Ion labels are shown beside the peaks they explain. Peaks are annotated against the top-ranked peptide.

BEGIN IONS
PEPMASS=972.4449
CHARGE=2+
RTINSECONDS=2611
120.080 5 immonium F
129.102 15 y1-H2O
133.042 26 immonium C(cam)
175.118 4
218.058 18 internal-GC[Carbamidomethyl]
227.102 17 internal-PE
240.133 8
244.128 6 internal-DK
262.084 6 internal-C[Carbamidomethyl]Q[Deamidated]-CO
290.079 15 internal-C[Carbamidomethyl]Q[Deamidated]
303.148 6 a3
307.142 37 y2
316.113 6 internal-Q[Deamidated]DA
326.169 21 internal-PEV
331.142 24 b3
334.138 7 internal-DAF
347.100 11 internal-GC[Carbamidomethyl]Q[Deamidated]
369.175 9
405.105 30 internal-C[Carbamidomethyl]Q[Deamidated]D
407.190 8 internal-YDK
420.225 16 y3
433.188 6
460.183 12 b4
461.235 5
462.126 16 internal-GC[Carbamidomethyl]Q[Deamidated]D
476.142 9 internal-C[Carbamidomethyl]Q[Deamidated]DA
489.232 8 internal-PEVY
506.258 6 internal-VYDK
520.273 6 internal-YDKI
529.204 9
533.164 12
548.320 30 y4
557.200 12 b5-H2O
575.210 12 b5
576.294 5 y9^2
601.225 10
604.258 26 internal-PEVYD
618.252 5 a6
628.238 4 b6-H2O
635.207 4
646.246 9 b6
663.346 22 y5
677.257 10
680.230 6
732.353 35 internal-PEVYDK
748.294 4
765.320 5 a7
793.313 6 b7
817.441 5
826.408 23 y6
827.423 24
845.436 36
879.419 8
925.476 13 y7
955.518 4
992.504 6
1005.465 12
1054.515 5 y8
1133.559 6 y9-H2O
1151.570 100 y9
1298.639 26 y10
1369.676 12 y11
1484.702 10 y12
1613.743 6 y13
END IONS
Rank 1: LGC[Carbamidomethyl]Q[Deamidated]DAFPEVYDKIC[Carbamidomethyl]K (confident)
Calculated mass: 1942.8805 Da; Bonds covered: 12 of 15; Source protein: Delta(24)-sterol reductase (DHCR24, Q15392); Protein's organism: Homo sapiens; Order not fixed by the main ion series: L1-C3, C15-K16

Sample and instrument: The origin of the sample is Homo sapiens. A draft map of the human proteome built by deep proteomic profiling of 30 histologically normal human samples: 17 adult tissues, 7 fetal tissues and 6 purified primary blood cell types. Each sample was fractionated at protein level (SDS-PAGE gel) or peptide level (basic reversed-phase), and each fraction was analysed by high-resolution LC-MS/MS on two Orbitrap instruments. The proteins were cleaved with trypsin. Frag. method: HCD.